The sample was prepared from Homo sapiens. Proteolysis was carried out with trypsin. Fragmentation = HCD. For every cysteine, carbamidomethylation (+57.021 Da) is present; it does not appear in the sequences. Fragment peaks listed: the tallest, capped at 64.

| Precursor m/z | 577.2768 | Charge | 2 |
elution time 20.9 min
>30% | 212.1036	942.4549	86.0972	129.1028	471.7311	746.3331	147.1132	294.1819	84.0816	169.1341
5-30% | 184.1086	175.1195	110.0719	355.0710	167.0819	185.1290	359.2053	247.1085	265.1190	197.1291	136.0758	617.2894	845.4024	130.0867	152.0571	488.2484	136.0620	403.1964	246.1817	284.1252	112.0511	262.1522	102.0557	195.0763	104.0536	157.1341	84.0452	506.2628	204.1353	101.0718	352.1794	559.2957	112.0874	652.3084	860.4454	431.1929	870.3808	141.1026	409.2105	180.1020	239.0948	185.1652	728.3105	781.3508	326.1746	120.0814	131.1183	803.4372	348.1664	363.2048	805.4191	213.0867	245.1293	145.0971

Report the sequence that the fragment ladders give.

The precursor appears at m/z 577.2768 with charge 2+; its neutral mass is 1152.539 Da.

We read the y series from the C-terminus, starting from water plus a proton (19.018):
y1 175.1195: +156.1017 = R
y2 262.1522: +87.0327 = S
y3 359.2053: +97.0531 = P
y4 488.2484: +129.0431 = E
y5 617.2894: +129.0410 = E
y6 746.3331: +129.0437 = E
y7 845.4024: +99.0693 = V
y8 942.4549: +97.0525 = P
Taking the last y ion from MH+ leaves 211.09 = perhaps N + P (order unknown)

Sequence with mass gaps: <211.09>PVEEEPSR.

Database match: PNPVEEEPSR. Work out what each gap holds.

PN accounts for the 211.09 gap (calc. 211.096).
Calculated mass 1152.541 Da; observed 1152.539 Da.

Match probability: 0.99
Explained peaks:
- 84.0452: imm E-H2O
- 102.0557: imm E
- 112.0874: imm R-NH3
- 175.1195: y1
- 184.1086: a2
- 195.0763: b2-NH3
- 212.1036: b2
- 262.1522: y2
- 326.1746: int(PVE)
- 359.2053: y3
- 471.7311: y8++
- 488.2484: y4
- 617.2894: y5
- 746.3331: y6
- 845.4024: y7
- 942.4549: y8